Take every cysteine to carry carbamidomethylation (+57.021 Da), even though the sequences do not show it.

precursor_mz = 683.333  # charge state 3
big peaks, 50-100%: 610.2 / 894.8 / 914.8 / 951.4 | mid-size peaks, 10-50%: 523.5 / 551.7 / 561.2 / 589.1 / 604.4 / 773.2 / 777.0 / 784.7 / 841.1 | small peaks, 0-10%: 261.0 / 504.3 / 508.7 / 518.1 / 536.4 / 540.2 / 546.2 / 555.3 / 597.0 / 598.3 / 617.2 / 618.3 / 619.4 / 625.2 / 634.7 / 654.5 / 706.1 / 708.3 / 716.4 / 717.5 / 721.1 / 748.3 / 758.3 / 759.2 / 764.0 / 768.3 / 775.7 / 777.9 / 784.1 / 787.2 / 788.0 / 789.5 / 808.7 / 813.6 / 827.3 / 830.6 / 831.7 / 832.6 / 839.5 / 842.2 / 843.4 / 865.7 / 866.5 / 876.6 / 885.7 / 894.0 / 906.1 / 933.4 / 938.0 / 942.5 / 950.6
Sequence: GYPGARYYGGNKFIDQIE
Conf.: 0.99
Calculated monoisotopic mass: 2046.9799 Da | Intensity explained: 59% | Cleavages seen: 7 of 17 | Protein match: Probable serine hydroxymethyltransferase, cytosolic (SPAC24C9.12c, O13972) | Residues: 62-79 | Precursor neutral mass: 2046.977 Da | Residues whose order the peaks leave open: G1-Y2, P3-Y8, G9-F13
What each peak is: 261.0 (y2+); 504.3 (y4+); 617.2 (y5+); 561.2 (y10++); 914.8 (y16++); 610.2 (y16+++); 773.2 (b14++); 830.6 (b15++); 894.8 (b16++); 951.4 (b17++); 523.5 (y9-H2O++); 551.7 (y10-H2O++)

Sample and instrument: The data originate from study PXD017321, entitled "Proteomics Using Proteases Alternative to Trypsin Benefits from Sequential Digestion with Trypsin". Source organism: Schizosaccharomyces pombe OY26. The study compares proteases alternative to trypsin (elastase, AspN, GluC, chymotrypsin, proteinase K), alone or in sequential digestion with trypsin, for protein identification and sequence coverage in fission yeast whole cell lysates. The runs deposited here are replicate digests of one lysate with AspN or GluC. The sample: strain: oy26; material: whole cell lysate; extract: in-gel digest with GluC. Proteins were digested with Glu-C. The spectra come from LTQ Orbitrap Elite, and fragmentation was by CID. Expect fragment mass errors of up to 0.5 m/z.